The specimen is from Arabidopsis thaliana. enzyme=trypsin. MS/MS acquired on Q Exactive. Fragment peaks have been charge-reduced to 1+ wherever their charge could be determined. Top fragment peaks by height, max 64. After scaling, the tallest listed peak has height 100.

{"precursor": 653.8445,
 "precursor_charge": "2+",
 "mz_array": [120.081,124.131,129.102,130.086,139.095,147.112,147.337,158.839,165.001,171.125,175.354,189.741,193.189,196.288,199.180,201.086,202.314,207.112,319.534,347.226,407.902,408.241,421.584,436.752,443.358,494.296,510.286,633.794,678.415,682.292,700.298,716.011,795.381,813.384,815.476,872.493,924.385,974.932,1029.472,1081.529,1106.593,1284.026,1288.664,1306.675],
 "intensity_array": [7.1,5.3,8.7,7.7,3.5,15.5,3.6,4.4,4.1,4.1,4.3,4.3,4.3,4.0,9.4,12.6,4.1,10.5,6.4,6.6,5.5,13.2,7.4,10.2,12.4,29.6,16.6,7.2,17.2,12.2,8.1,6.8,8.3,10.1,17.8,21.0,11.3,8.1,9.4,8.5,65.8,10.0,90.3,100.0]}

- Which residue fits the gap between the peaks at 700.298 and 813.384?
  Between the peaks lies a gap of 113.086, matching leucine or isoleucine (L/I), for which the residue mass is 113.084.

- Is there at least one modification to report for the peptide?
  Modifications to report: none.

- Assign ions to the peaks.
  y1 = 147.112, y3 = 347.226, y4 = 494.296, y6 = 678.415, y7 = 815.476, y7++ = 408.241, y8 = 872.493, y8++ = 436.752, y9++ = 510.286, y10 = 1106.593, b2 = 201.086, b7 = 700.298, b8 = 813.384, y1-H2O = 129.102, y1-NH3 = 130.086, b7-H2O = 682.292, b8-H2O = 795.381, b10-H2O = 1029.472, precursor = 1306.675, F immonium = 120.081

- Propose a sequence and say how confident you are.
  1) EASFGHAIFSIK, 99%

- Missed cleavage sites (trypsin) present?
  None were missed.

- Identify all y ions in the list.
  y1, y3, y4, y6, y7, y8, y9 and y10.

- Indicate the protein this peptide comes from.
  Purple acid phosphatase 10 (PAP10, Q9SIV9), residues 416 to 427 (shared; other genes: 2).

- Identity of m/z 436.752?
  What appears at m/z 436.752 is y8++, namely the last 8 residues (GHAIFSIK), charge 2+.